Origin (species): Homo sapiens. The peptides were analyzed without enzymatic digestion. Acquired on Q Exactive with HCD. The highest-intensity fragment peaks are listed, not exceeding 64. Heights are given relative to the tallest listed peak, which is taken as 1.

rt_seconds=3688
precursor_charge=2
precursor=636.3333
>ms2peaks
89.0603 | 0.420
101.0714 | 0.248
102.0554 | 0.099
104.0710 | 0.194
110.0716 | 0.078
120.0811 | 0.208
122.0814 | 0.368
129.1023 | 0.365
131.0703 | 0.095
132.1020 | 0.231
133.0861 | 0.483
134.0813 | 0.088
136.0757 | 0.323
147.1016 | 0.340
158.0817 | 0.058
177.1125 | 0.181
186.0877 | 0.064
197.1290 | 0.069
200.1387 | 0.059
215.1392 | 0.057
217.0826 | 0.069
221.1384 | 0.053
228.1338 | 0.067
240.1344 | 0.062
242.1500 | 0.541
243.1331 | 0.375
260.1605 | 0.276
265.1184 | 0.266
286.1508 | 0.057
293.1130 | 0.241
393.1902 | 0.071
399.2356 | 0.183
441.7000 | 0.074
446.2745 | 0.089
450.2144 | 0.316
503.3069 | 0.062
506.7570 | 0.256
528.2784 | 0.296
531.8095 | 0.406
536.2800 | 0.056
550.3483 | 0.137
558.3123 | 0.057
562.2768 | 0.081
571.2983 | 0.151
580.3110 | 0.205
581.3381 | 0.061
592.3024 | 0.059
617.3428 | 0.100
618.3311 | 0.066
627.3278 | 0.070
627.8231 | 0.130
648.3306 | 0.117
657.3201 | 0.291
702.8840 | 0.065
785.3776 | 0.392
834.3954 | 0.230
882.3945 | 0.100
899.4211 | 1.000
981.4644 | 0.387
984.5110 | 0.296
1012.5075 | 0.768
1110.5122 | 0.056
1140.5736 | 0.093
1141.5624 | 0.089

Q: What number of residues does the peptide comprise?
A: 10 residues long.

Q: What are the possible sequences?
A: RELEEQNLQL
Match confidence: almost certain
Also possible: -

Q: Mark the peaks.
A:
m/z 132.10: y1
m/z 260.16: y2
m/z 286.15: b2
m/z 399.24: b3
m/z 528.28: b4
m/z 657.32: b5
m/z 785.38: b6
m/z 393.19: b6++
m/z 899.42: b7
m/z 450.21: b7++
m/z 1012.51: b8
m/z 506.76: b8++
m/z 1140.57: b9
m/z 242.15: y2-H2O
m/z 243.13: y2-NH3
m/z 882.39: b7-NH3
m/z 441.70: b7-NH3++
m/z 562.28: b9-NH3++
m/z 984.51: a8
m/z 627.33: prec-H2O++
m/z 627.82: prec-NH3++
m/z 101.07: imm. Q
m/z 102.06: imm. E

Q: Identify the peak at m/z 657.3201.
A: m/z 657.3201 is identified as b5, representing the first 5 residues (RELEE), charge 1+.

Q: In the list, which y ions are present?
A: y1 and y2.

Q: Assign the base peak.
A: m/z: 899.4211 | Ion: b7 | Description: the first 7 residues (RELEEQN), charge 1+

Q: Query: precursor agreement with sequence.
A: Expected m/z 636.3331; deviation +0.2 ppm.